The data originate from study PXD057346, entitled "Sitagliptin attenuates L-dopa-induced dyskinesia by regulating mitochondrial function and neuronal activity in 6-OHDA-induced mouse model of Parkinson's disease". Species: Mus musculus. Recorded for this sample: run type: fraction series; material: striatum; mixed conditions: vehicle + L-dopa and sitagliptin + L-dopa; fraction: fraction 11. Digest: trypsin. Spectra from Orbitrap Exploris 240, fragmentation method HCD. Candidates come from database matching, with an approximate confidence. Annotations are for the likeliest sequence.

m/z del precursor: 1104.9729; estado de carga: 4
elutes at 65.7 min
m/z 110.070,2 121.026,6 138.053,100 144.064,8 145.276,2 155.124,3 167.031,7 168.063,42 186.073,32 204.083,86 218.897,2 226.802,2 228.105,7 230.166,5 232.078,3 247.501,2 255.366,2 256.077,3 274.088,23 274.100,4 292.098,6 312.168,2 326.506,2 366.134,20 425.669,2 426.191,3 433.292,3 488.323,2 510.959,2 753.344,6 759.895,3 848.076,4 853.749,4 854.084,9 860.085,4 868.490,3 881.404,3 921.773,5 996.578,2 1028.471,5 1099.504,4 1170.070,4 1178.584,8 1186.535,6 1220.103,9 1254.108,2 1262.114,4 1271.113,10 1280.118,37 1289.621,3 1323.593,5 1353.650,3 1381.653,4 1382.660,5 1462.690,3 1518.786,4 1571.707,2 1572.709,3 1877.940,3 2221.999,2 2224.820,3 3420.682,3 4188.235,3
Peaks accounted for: 433.29: y2+, 753.34: y4+, 881.40: y5+, 1028.47: y6+, 1099.50: y7+, 1186.54: y8+, 1323.59: y9+, 1571.71: y11+, 138.05: oxonium HexNAc fragment, 144.06: oxonium HexNAc fragment, 168.06: oxonium HexNAc-2H2O, 186.07: oxonium HexNAc-H2O, 204.08: oxonium HexNAc, 366.13: oxonium HexHexNAc, 853.75: Y1+++, 1178.58: Y0++, 1280.12: Y1++, 1381.65: Y2++, 1462.69: Y3++, 110.07: imm H, 230.17: cleaved tag, 854.08: Y1+++ M+1, 1572.71: y11+ M+1
ID: [TMT6plex]-GNGTLITFHSAFQC[Carbamidomethyl]C[Carbamidomethyl]GK[TMT6plex] carrying about 2061 Da of N-glycan of unsettled composition
Reliability: very likely, 90%